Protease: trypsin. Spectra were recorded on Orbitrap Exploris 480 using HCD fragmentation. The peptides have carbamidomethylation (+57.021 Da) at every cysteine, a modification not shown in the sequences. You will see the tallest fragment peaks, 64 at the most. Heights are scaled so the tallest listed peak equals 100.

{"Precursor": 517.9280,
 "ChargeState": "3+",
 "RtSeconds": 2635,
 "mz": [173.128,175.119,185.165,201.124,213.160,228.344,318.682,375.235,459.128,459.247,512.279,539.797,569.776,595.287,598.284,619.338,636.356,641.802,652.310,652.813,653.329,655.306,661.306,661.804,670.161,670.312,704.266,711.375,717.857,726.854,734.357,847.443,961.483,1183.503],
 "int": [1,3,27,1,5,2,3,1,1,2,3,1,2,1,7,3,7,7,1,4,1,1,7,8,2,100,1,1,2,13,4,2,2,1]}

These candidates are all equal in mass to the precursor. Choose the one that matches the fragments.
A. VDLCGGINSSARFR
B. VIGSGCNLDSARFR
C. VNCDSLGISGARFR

Choice B, VIGSGCNLDSARFR.

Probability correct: 99%
Assignments: {"y1": 175.119, "a2": 185.165, "b2": 213.160, "y5++": 318.682, "y9++": 569.776, "y10++": 598.284, "y5": 636.356, "y11++": 641.802, "y12-H2O++": 661.306, "y12-NH3++": 661.804, "y12++": 670.312, "y13++": 726.854, "y6-NH3": 734.357, "y7-NH3": 847.443, "y8-NH3": 961.483}